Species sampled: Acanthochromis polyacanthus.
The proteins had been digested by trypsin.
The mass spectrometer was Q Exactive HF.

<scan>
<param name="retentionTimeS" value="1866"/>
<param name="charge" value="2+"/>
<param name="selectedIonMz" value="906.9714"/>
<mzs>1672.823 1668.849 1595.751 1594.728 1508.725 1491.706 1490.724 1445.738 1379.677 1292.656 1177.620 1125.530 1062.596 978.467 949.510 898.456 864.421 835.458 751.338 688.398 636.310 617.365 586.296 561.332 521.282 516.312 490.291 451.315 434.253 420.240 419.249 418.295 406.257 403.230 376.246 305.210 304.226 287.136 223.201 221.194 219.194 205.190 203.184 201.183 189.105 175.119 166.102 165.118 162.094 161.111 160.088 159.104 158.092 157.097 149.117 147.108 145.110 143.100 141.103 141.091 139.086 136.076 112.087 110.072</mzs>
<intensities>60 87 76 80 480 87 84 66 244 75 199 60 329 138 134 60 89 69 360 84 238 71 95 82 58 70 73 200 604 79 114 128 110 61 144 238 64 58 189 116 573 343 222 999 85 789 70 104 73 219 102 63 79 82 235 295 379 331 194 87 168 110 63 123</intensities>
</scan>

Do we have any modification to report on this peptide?
Yes, the peptide is modified: an iTRAQ 8-plex tag on the N-terminus.

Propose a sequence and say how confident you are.
[iTRAQ8plex]-ESDDINFATLVER (almost certain)

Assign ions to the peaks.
[(112.087, "imm(R-NH3)"), (158.092, "y1-NH3"), (175.119, "y1"), (287.136, "y2-NH3"), (305.210, "intact tag"), (403.230, "y3"), (406.257, "a1"), (434.253, "b1"), (516.312, "y4"), (521.282, "b2"), (617.365, "y5"), (636.310, "b3"), (688.398, "y6"), (751.338, "b4"), (835.458, "y7"), (864.421, "b5"), (898.456, "prec-NH3^2"), (949.510, "y8"), (978.467, "b6"), (1062.596, "y9"), (1125.530, "b7"), (1177.620, "y10"), (1292.656, "y11"), (1379.677, "y12")]